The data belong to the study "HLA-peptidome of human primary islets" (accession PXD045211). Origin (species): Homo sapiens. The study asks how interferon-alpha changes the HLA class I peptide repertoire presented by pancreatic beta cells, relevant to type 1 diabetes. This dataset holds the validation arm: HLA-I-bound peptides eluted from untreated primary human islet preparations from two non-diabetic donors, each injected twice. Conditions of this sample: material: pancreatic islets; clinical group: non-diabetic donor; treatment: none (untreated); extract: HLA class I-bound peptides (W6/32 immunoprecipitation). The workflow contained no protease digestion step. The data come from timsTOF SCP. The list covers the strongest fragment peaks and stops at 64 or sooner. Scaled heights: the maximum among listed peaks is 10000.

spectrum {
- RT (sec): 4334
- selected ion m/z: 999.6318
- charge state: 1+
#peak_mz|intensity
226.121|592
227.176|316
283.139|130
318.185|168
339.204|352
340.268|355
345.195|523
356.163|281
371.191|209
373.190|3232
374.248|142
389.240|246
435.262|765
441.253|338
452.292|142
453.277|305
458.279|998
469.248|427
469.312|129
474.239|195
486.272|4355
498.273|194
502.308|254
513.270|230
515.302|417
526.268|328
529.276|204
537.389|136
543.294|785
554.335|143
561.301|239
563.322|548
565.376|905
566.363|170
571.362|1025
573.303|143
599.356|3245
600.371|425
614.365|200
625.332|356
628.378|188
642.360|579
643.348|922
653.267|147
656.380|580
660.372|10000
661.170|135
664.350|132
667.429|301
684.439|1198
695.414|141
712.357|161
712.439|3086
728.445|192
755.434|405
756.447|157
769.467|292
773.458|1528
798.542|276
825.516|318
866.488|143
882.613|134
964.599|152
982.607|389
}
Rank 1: ILLPQFLGV (confidence 0.99)
Modified residues: none; Elemental formula: C50H82N10O11; Theoretical neutral mass: 998.6165 Da; Bond coverage: 6 of 8; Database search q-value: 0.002; Source protein: Tetraspanin-15 (TSPAN15, O95858); Position in protein: 241-249; Neutral mass: 998.625 Da; Stretches of unproven order: G8-V9
Peak identities: 660.372 [y6], 486.272 [internal LPQF], 373.190 [internal PQF], 712.439 [b6], 773.458 [y7], 684.439 [a6], 643.348 [y6-NH3], 565.376 [b5], 543.294 [internal PQFLG], 435.262 [y4], 226.121 [internal PQ], 563.322 [y5], 982.607 [precursor-NH3], 339.204 [internal LPQ], 825.516 [b7], 227.176 [b2], 318.185 [internal FLG], 452.292 [internal LLPQ], 695.414 [b6-NH3]